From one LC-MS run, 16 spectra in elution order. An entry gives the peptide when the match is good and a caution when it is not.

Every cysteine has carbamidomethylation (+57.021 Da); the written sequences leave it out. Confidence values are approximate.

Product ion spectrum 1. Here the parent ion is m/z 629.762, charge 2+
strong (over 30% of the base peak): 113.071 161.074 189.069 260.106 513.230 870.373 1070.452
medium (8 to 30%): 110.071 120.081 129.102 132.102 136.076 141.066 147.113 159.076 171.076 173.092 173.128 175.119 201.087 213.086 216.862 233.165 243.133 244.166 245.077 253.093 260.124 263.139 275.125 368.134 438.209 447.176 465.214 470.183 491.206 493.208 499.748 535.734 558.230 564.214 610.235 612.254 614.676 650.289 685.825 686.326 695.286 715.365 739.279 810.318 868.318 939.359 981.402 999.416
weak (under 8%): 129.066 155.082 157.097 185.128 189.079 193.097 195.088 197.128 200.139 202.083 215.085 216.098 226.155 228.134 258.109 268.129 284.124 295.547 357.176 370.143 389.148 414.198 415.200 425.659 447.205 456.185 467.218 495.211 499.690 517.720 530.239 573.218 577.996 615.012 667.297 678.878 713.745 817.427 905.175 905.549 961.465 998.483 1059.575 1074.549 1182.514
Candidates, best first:
#1 GMAEGYHHDEL, probability 0.99
Explained peaks: {"immonium H": 110.071, "y1": 132.102, "immonium Y": 136.076, "a2": 161.074, "b2": 189.069, "y2-H2O": 243.133, "int(AEG)": 258.109, "b3": 260.106, "b4": 389.148, "y8-H2O 2+": 491.206, "int(GYHH)": 495.211, "b9 2+": 499.690, "y4": 513.230, "y9 2+": 535.734, "b10 2+": 564.214, "y5": 650.289, "y7": 870.373, "y8-H2O": 981.402, "y8": 999.416, "y9": 1070.452}

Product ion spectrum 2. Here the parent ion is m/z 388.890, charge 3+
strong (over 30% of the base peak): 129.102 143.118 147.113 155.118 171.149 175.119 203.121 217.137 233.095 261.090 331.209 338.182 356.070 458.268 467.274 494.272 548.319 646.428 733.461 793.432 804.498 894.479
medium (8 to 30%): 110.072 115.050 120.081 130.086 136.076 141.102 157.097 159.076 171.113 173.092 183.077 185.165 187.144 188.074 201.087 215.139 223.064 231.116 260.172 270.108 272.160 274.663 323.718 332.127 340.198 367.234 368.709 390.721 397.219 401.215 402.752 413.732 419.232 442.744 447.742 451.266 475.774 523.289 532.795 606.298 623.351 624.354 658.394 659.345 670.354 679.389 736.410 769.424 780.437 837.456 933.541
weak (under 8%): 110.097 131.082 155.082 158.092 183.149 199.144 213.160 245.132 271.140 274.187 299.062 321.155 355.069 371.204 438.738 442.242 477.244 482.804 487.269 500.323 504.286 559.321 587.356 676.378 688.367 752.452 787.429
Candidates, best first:
#1 VGITGK(gg)YGVR as its M+1 isotope, probability 0.99
Explained peaks: {"a2": 129.102, "immonium Y": 136.076, "b2": 157.097, "y1-NH3": 158.092, "y1": 175.119, "int(GIT)": 272.160, "y2": 274.187, "y3": 331.209, "y5 2+": 368.709, "y6 2+": 397.219, "int(TGK(gg))": 401.215, "y7-H2O 2+": 438.738, "y7 2+": 447.742, "y4-NH3": 477.244, "y4": 494.272, "y8 2+": 504.286, "y9 2+": 532.795, "y5": 736.410, "y6": 793.432, "y7": 894.479}

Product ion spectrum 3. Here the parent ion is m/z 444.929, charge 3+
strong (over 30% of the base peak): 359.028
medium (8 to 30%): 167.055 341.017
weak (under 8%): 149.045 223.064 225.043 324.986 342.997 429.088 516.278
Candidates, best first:
#1 VVK(gg)YLVANSPK as its M+1 isotope, probability 0.30
Explained peaks: {"y5": 516.278}

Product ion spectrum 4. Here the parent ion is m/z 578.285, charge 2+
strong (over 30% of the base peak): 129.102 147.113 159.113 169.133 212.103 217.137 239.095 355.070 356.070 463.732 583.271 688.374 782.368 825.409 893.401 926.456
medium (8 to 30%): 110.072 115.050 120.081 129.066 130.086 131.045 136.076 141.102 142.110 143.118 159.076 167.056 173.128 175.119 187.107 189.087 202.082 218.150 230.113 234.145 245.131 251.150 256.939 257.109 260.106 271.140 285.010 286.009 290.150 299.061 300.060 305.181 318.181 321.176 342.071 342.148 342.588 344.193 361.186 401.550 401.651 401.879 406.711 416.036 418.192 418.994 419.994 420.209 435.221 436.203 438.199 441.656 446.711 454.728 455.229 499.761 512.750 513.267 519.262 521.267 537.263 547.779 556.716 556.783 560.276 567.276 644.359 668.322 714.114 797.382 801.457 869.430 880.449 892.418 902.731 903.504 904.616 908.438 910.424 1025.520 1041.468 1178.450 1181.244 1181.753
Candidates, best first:
#1 LMQNTFDSAK as its M+1 isotope, probability 0.90
Explained peaks: {"immonium F": 120.081, "y1-H2O": 129.102, "y1-NH3": 130.086, "y1": 147.113, "a2": 217.137, "y2": 218.150, "b2": 245.131, "y3": 305.181, "y4": 420.209, "y8-H2O 2+": 446.711, "y5": 567.276, "y6": 668.322, "y7": 782.368, "y8-H2O": 892.418, "y8-NH3": 893.401, "y8": 910.424, "y9": 1041.468}

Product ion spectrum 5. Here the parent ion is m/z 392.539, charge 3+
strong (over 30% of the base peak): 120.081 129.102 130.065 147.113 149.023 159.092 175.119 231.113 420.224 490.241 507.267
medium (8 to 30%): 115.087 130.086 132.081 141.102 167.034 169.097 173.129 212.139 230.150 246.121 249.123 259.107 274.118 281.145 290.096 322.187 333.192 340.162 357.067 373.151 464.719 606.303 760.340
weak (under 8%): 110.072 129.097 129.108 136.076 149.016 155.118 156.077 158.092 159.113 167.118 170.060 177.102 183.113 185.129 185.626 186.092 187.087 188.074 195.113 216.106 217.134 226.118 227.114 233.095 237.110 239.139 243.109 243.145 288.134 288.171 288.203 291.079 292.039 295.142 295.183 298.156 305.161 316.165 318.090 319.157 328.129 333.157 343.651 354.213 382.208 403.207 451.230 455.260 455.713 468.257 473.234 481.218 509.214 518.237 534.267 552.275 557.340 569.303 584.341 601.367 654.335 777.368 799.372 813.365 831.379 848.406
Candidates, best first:
#1 TKPAGNWSWK as its M+1 isotope, probability 0.99
Explained peaks: {"y1-H2O": 129.102, "y1-NH3": 130.086, "y1": 147.113, "immonium W": 159.092, "b2-H2O": 212.139, "int(PAG)": 226.118, "b2": 230.150, "int(AGN)": 243.109, "y4-NH3 2+": 295.142, "y2-NH3": 316.165, "y2": 333.192, "int(PAGN)": 340.162, "int(KPAG)": 354.213, "y3": 420.224, "b5": 455.260, "y8-NH3 2+": 464.719, "y8 2+": 473.234, "b6-NH3": 552.275, "b6": 569.303, "y4": 606.303, "y6-NH3": 760.340, "y6": 777.368, "y7-NH3": 831.379, "y7": 848.406}

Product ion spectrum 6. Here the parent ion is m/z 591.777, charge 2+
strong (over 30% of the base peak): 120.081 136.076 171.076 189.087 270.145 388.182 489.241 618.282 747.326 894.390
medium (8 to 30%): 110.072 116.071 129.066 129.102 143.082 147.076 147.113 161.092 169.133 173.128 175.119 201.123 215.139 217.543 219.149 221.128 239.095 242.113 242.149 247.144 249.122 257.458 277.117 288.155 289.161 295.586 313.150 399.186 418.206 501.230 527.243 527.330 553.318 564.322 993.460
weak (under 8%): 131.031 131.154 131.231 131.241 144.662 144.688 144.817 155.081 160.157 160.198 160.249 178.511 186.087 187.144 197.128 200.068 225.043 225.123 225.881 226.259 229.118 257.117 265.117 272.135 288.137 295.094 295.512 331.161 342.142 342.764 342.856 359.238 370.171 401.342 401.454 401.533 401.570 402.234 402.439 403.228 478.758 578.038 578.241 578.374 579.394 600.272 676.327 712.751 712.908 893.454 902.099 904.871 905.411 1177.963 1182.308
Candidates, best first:
#1 STVFEEAENR as its M+1 isotope, probability 0.99
Explained peaks: {"immonium F": 120.081, "a2": 161.092, "b2-H2O": 171.076, "int(TV-CO)": 173.128, "y1": 175.119, "b2": 189.087, "int(TV)": 201.123, "int(VF-CO)": 219.149, "int(VF)": 247.144, "int(FE-CO)": 249.122, "b3-H2O": 270.145, "y2-NH3": 272.135, "int(FE)": 277.117, "b3": 288.155, "y2": 289.161, "y3": 418.206, "y4": 489.241, "y5-H2O": 600.272, "y5": 618.282, "y6": 747.326, "y7": 894.390, "y8": 993.460}

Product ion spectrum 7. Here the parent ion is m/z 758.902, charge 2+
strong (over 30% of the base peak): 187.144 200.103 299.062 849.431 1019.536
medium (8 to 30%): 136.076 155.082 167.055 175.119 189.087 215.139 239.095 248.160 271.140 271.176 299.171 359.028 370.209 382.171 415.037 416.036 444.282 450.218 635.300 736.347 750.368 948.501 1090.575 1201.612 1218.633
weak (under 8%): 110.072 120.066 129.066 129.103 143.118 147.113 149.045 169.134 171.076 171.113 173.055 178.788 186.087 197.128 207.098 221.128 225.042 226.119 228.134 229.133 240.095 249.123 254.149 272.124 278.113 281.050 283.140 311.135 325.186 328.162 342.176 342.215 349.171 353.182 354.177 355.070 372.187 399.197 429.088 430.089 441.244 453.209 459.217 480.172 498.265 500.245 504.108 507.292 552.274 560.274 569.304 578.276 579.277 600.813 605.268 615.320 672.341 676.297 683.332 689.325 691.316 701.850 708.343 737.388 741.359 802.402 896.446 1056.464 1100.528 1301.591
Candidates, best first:
#1 GAAVQAAVLTGQTSDK, probability 0.99
Explained peaks: {"b2": 129.066, "y1-H2O": 129.103, "y1": 147.113, "b3": 200.103, "int(QAA)": 271.140, "a4": 271.176, "b4": 299.171, "y3": 349.171, "int(AAVQ)": 370.209, "y4": 450.218, "b6": 498.265, "b7-NH3": 552.274, "b7": 569.304, "y5": 578.276, "y12-H2O 2+": 600.813, "y6": 635.300, "y7": 736.347, "y8": 849.431, "y9": 948.501, "y10": 1019.536, "y11": 1090.575, "y12-NH3": 1201.612, "y12": 1218.633}

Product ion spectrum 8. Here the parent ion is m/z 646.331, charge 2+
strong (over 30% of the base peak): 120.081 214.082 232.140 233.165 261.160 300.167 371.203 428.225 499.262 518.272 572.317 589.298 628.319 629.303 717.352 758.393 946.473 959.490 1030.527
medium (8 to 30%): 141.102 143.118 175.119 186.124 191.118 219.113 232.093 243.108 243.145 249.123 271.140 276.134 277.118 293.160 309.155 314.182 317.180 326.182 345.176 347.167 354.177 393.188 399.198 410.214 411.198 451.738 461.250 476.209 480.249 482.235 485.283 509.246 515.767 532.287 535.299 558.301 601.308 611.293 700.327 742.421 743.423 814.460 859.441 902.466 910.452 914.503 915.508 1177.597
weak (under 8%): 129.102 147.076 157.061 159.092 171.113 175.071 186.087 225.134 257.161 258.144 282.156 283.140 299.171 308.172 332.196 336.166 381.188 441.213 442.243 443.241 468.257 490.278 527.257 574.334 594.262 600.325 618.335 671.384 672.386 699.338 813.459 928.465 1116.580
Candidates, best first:
#1 SSGISTWSPVNR as its M+1 isotope, probability 0.99
Explained peaks: {"a2": 147.076, "b2-H2O": 157.061, "immonium W": 159.092, "b2": 175.071, "y1": 175.119, "b3-H2O": 214.082, "b3": 232.093, "int(SGI)": 258.144, "a4": 317.180, "b4": 345.176, "y3-NH3": 371.203, "y4-NH3": 468.257, "y4": 485.283, "y5": 572.317, "y6": 758.393, "y7": 859.441, "y8-H2O": 928.465, "y8": 946.473, "y10": 1116.580}

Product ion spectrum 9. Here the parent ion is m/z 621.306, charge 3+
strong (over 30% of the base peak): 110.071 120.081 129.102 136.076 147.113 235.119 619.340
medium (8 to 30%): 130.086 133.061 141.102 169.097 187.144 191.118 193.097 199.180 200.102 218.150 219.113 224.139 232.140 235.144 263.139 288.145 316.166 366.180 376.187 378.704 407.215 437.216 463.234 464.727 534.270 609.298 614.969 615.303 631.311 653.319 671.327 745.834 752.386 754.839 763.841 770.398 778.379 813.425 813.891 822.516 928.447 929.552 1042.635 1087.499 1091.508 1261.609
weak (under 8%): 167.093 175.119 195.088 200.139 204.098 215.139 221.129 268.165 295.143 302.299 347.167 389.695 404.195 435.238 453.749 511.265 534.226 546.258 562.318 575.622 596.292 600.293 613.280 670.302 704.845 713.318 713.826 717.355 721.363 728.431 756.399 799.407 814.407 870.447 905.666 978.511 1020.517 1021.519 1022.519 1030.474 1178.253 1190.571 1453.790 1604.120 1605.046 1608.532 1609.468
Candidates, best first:
#1 HPAFFAVYDGHGGSTVAK as its M+1 isotope, probability 0.99
Explained peaks: {"immonium H": 110.071, "immonium F": 120.081, "y1-H2O": 129.102, "y1-NH3": 130.086, "immonium Y": 136.076, "int(PA-CO)": 141.102, "y1": 147.113, "int(GH-CO)": 167.093, "int(PA)": 169.097, "int(AF-CO)": 191.118, "int(GH)": 195.088, "y2-H2O": 200.139, "y2": 218.150, "int(AF)": 219.113, "b2": 235.119, "int(VY-CO)": 235.144, "int(VY)": 263.139, "b3-H2O": 288.145, "int(FF)": 295.143, "int(PAF)": 316.166, "int(AFF)": 366.180, "y8 2+": 378.704, "y9 2+": 407.215, "int(AFFA)": 437.216, "int(PAFF)": 463.234, "y10 2+": 464.727, "int(PAFFA)": 534.270, "y11 2+": 546.258, "y6": 562.318, "b5": 600.293, "parent-H2O 3+": 614.969, "parent-H2O 3+ isotope": 615.303, "y7": 619.340, "y13 2+": 631.311, "b6-H2O": 653.319, "b6": 671.327, "y14 2+": 704.845, "b14-H2O 2+": 713.318, "b14-H2O 2+ isotope": 713.826, "b7-H2O": 752.386, "y8": 756.399, "b15-H2O 2+": 763.841, "b7": 770.398, "y15 2+": 778.379, "y9": 813.425, "y16 2+": 813.891, "y10": 928.447, "b9-H2O": 1030.474, "b10-H2O": 1087.499, "y11": 1091.508, "y12": 1190.571, "y13": 1261.609}

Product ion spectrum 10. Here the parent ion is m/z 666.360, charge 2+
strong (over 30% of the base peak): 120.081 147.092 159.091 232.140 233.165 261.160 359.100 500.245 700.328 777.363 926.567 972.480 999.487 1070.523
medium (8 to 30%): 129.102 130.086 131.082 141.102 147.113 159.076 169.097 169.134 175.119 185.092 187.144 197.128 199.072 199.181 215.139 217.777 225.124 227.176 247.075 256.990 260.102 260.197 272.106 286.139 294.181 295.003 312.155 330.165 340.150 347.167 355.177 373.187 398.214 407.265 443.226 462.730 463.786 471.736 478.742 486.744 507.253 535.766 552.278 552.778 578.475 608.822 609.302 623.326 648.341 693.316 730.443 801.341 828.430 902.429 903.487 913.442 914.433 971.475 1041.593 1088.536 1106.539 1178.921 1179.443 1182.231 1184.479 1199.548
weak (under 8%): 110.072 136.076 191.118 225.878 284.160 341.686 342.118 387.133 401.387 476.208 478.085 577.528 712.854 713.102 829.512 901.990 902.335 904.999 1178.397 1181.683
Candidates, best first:
#1 GTMDPVEK(gg)VLK as its M+1 isotope, probability 0.90
Explained peaks: {"y1-H2O": 129.102, "y1-NH3": 130.086, "a2": 131.082, "y1": 147.113, "b2": 159.076, "y2": 260.197, "b3-H2O": 272.106, "b4-H2O": 387.133, "y7 2+": 463.786, "y5": 730.443, "y6": 829.512, "y7": 926.567, "y8": 1041.593}

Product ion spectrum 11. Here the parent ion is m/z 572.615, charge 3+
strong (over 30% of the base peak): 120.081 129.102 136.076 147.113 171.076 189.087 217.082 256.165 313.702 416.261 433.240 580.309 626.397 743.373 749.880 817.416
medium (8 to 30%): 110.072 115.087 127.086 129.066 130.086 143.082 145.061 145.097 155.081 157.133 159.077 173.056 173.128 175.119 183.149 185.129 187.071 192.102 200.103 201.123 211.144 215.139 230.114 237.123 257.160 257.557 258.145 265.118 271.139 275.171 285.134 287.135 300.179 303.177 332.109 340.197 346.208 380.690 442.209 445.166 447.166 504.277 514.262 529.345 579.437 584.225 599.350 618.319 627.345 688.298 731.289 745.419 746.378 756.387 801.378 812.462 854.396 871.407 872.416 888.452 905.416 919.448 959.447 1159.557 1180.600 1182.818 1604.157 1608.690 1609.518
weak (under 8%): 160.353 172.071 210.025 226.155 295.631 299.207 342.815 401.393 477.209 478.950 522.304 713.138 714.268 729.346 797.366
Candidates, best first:
#1 TDPK(gg)SSLEYFSAQK as its M+1 isotope, probability 0.98
Explained peaks: {"immonium F": 120.081, "y1-H2O": 129.102, "y1-NH3": 130.086, "immonium Y": 136.076, "y1": 147.113, "a2": 189.087, "b2": 217.082, "y2-H2O": 257.160, "y2-NH3": 258.145, "y2": 275.171, "int(SAQ)": 287.135, "y3": 346.208, "y4": 433.240, "int(PK(gg)SS)": 514.262, "y5": 580.309, "int(PK(gg)SSL)": 627.345, "y6": 743.373, "y12 2+": 749.880, "int(PK(gg)SSLE)": 756.387, "y7-H2O": 854.396, "y7": 872.416, "y10": 1159.557}

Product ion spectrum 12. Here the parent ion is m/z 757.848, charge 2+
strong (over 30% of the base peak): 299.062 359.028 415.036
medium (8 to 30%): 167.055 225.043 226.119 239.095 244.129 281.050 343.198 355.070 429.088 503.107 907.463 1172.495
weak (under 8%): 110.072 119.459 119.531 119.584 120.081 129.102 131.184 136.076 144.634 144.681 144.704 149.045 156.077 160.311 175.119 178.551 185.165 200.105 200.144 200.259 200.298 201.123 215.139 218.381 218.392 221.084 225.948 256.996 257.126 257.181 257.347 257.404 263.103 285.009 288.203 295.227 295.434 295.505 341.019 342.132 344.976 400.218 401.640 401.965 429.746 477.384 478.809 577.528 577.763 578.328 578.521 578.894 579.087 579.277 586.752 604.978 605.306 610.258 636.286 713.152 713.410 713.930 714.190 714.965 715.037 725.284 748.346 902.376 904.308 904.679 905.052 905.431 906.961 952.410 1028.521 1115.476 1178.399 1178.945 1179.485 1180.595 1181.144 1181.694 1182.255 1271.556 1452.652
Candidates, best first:
#1 (carb)-SIVGYNLDTHSEH, probability 0.80
Explained peaks: {"immonium H": 110.072, "immonium Y": 136.076, "y1": 156.077, "b2-H2O": 226.119, "b2": 244.129, "b3": 343.198, "b4": 400.218, "y10 2+": 586.752, "y5": 610.258, "y11 2+": 636.286, "y6": 725.284, "b8": 905.431, "y8": 952.410, "y9": 1115.476, "y10": 1172.495, "y11": 1271.556}

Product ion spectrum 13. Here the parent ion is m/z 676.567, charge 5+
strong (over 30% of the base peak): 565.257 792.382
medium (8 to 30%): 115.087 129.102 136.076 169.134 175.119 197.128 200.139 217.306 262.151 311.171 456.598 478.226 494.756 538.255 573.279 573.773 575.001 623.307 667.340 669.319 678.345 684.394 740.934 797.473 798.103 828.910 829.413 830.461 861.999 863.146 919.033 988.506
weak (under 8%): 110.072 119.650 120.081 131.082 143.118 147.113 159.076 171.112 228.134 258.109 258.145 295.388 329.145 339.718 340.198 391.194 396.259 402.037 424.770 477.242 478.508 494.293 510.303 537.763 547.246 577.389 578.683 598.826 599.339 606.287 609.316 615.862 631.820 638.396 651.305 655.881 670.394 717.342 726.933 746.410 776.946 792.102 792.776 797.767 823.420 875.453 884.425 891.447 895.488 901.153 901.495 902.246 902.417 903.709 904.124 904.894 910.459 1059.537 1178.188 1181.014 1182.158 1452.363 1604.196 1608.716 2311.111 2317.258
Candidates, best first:
#1 LGPK(gg)KPLPDAVHILEPK(gg)EEAPVNISSESR, probability 0.50
#2 LGPKK(gg)PLPDAVHILEPK(gg)EEAPVNISSESR, probability 0.35
Explained peaks (first sequence): {"immonium H": 110.072, "a2": 143.118, "int(PV-CO)": 169.134, "b2": 171.112, "y1": 175.119, "int(PV)": 197.128, "int(NI-CO)": 200.139, "int(NI)": 228.134, "y2": 262.151, "int(PVN)": 311.171, "int(PK(gg))": 340.198, "y3": 391.194, "b7 2+": 424.770, "b12 3+": 456.598, "y4": 478.226, "b13 3+": 494.293, "y9 2+": 494.756, "b4": 510.303, "y5-H2O": 547.246, "y5": 565.257, "b15 3+": 575.001, "b11 2+": 615.862, "b5": 638.396, "int(PK(gg)EEA)": 669.319, "y6": 678.345, "b12 2+": 684.394, "b13 2+": 740.934, "y7": 792.382, "b14 2+": 797.473, "b20 3+": 797.767, "b20 3+ isotope": 798.103, "y14 2+": 828.910, "y14 2+ isotope": 829.413, "b15 2+": 861.999, "b22 3+": 863.146, "y15-H2O 2+": 884.425, "y8": 891.447, "b23 3+": 901.153, "b23 3+ isotope": 901.495, "y9": 988.506, "y10": 1059.537}

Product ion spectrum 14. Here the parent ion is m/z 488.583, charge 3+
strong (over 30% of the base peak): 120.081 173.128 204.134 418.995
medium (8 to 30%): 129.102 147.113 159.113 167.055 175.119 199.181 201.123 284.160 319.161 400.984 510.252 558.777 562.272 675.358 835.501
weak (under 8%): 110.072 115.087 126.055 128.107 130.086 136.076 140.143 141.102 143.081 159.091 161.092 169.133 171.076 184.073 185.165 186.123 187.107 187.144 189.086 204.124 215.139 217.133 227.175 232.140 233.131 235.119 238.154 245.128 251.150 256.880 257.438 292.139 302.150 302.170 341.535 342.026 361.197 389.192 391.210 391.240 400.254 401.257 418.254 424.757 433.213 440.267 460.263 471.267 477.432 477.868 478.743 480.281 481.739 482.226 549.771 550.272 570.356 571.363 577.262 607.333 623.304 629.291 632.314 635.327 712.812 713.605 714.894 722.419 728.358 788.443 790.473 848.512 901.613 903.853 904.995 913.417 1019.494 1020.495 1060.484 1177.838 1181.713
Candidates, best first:
#1 TVFPGPHVFYN(deam)GK, probability 0.99
Explained peaks: {"immonium H": 110.072, "immonium F": 120.081, "y1-H2O": 129.102, "y1-NH3": 130.086, "immonium Y": 136.076, "y1": 147.113, "a2": 173.128, "y2-H2O": 186.123, "y2-NH3": 187.107, "b2": 201.123, "y2": 204.134, "int(GPH)": 292.139, "int(FPG)": 302.150, "y3": 319.161, "int(PGPH)": 389.192, "int(GPHV)": 391.210, "y7 2+": 433.213, "y8 2+": 481.739, "y4": 482.226, "y9 2+": 510.252, "y10-NH3 2+": 550.272, "y10 2+": 558.777, "y5": 629.291, "y11 2+": 632.314, "int(PGPHVF)": 635.327, "y6": 728.358, "y9": 1019.494, "y9 isotope": 1020.495}

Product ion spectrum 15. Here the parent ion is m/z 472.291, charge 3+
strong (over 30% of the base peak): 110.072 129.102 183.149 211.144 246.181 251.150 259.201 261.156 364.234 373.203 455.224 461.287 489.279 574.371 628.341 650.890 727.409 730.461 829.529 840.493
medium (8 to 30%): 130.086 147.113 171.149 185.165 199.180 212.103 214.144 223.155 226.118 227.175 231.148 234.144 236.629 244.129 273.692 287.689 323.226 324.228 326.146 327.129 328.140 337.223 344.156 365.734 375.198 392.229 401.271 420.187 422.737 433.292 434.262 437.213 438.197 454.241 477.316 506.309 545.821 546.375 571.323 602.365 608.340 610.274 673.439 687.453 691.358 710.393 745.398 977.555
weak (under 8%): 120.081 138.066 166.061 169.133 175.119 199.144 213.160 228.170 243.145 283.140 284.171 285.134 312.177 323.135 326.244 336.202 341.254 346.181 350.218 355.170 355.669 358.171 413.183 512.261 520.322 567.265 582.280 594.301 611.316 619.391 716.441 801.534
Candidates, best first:
#1 LPLLHIVGVPNNK as its M+1 isotope, probability 0.99
Explained peaks: {"immonium H": 110.072, "y1-H2O": 129.102, "y1-NH3": 130.086, "y1": 147.113, "a2": 183.149, "b2": 211.144, "y4 2+": 236.629, "y2-H2O": 243.145, "y2-NH3": 244.129, "y2": 261.156, "b5 2+": 287.689, "b3": 324.228, "int(PNN)": 326.146, "int(HIV)": 350.218, "y3-NH3": 358.171, "int(LLH)": 364.234, "y3": 375.198, "y12 3+": 434.262, "y4-H2O": 454.241, "y4-NH3": 455.224, "int(PLLH)": 461.287, "int(LLHI)": 477.316, "y9 2+": 489.279, "y10 2+": 545.821, "a5": 546.375, "y5": 571.323, "b5": 574.371, "y11 2+": 602.365, "y6-NH3": 611.316, "y6": 628.341, "y12 2+": 650.890, "int(PLLHIV)": 673.439, "b6": 687.453, "y7": 727.409, "y8": 840.493, "y9": 977.555}

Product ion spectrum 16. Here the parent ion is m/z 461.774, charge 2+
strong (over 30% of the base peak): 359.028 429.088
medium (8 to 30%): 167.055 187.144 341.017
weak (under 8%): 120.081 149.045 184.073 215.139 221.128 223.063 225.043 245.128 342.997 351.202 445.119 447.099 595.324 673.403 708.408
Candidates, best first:
#1 TLIPFFGK, probability 0.65
Explained peaks: {"immonium F": 120.081, "a2": 187.144, "b2": 215.139, "y3": 351.202, "y5": 595.324, "y6": 708.408}

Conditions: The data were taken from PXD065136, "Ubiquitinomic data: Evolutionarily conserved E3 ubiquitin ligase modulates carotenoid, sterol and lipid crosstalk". In terms of species, the sample is from Phaffia rhodozyma. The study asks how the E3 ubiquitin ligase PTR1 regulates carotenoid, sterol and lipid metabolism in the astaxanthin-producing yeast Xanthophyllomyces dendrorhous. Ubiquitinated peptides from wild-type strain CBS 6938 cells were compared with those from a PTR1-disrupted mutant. Recorded for this sample: strain: CBS 6938; genotype: wild type; material: cells; time: 12 h culture; extract: K-ε-GG ubiquitin remnant peptide enrichment. Digestion was done with trypsin. Data were collected with HCD fragmentation on Q Exactive HF-X.